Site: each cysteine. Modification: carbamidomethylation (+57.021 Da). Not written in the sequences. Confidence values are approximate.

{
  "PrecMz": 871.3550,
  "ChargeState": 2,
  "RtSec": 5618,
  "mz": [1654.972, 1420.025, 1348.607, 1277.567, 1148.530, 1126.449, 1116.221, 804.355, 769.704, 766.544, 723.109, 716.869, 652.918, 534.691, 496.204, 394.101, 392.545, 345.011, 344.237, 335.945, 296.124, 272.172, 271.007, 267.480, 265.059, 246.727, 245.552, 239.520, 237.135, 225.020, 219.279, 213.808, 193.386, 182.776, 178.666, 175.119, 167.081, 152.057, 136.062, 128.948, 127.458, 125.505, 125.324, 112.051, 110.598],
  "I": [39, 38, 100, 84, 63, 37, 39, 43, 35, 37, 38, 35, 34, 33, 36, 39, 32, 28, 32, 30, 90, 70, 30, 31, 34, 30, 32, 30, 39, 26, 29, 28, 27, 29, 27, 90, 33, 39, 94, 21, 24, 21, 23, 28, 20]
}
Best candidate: S(+79.97)PEAEEEEEQVMVR
Estimated confidence: 0.90
Formula: C67H109N18O32PS
Precursor error: +2.3 ppm
Species: Mus musculus
Measured neutral mass: 1740.695 Da
Explained peaks:
167.081: b2-H3PO4
175.119: y1
265.059: b2
296.124: b3-H3PO4
394.101: b3
496.204: b5-H3PO4
1148.530: y9
1277.567: y10
1348.607: y11

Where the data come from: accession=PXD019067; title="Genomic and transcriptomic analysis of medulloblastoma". Sample organism: Mus musculus. Primary cerebellar neural progenitor cells, trypsin digestion, phosphopeptide analysis; nano-LC (EASY-nLC 1200, PepMap C18, 260 min gradient) on Orbitrap Fusion Lumos, data-dependent HCD MS/MS, label-free; PEAKS Studio 8.5. The sample: material: cerebellar neural progenitor cells (primary culture); extract: phosphopeptides. The peptides come from proteins digested with trypsin.